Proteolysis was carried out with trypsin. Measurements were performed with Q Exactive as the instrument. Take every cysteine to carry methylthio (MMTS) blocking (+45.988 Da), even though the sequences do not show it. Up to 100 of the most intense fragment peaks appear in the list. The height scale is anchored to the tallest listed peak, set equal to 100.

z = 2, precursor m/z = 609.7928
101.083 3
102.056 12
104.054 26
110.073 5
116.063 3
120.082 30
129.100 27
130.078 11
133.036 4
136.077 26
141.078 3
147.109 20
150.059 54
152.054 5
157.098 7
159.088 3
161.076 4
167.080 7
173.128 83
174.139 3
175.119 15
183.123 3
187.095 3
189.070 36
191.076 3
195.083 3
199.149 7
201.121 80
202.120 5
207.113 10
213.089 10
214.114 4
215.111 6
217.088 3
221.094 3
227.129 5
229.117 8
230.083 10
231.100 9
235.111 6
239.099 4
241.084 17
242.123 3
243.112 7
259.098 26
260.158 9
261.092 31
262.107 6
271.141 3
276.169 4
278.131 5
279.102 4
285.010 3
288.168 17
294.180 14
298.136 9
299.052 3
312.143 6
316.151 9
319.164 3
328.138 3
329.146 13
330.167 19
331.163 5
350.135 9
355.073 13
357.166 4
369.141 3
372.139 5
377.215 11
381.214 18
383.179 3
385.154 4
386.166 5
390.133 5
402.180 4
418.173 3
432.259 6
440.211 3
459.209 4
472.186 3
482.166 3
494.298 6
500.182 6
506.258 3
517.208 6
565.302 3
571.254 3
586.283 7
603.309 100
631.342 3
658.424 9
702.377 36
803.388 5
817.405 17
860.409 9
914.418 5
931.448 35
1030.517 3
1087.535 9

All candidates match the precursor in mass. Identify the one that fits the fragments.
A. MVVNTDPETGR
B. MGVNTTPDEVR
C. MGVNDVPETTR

C, namely MGVNDVPETTR.

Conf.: 0.99
Fragment matches: y5 603.31; y6 702.38; b2 189.07; y8 931.45; imm M 104.05; y7 817.41; y1 175.12; internal VND 329.15; imm E 102.06; y3 377.22; y10 1087.54; y5-NH3 586.28; b5 517.21; b5-NH3 500.18; internal GVND 386.17; y8-NH3 914.42; a2 161.08; y2 276.17; b4-NH3 385.15; b4 402.18; y4 506.26; y9 1030.52; internal GVN 271.14